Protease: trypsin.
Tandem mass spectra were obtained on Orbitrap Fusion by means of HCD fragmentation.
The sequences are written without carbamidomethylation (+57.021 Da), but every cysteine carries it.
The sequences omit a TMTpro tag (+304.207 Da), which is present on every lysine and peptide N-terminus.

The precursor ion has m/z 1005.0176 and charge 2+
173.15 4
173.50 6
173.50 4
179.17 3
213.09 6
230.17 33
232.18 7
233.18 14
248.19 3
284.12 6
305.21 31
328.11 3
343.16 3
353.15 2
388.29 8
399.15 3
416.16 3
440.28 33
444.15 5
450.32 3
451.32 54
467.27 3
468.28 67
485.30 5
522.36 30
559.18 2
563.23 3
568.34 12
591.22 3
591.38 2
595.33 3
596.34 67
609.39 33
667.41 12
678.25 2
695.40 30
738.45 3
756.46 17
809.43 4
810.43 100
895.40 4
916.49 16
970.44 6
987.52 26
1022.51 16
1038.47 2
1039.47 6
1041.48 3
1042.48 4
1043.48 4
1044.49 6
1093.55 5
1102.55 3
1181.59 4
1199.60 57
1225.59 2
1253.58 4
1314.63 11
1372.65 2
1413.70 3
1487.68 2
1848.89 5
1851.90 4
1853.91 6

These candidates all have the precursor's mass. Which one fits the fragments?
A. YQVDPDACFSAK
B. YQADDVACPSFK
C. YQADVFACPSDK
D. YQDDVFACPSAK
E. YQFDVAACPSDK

A. Matched ions (b and y): 18 for A, 4 for B, 4 for C, 7 for D and 4 for E.

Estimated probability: 0.99
Identified fragments:
| m/z | ion |
|---|---|
| 213.09 | int. DP |
| 284.12 | int. PDA |
| 305.21 | whole tag |
| 328.11 | int. DPD |
| 343.16 | int. QVD |
| 399.15 | int. DPDA |
| 440.28 | a1+ |
| 444.15 | int. PDAC |
| 451.32 | y1+ |
| 468.28 | b1+ |
| 522.36 | y2+ |
| 568.34 | a2+ |
| 591.22 | int. PDACF |
| 591.38 | y3-H2O+ |
| 596.34 | b2+ |
| 609.39 | y3+ |
| 667.41 | a3+ |
| 678.25 | int. PDACFS |
| 695.40 | b3+ |
| 738.45 | y4-H2O+ |
| 756.46 | y4+ |
| 810.43 | b4+ |
| 916.49 | y5+ |
| 987.52 | y6+ |
| 1022.51 | b6+ |
| 1093.55 | b7+ |
| 1102.55 | y7+ |
| 1181.59 | y8-H2O+ |
| 1199.60 | y8+ |
| 1225.59 | a8+ |
| 1253.58 | b8+ |
| 1314.63 | y9+ |
| 1413.70 | y10+ |
| 1487.68 | b10+ |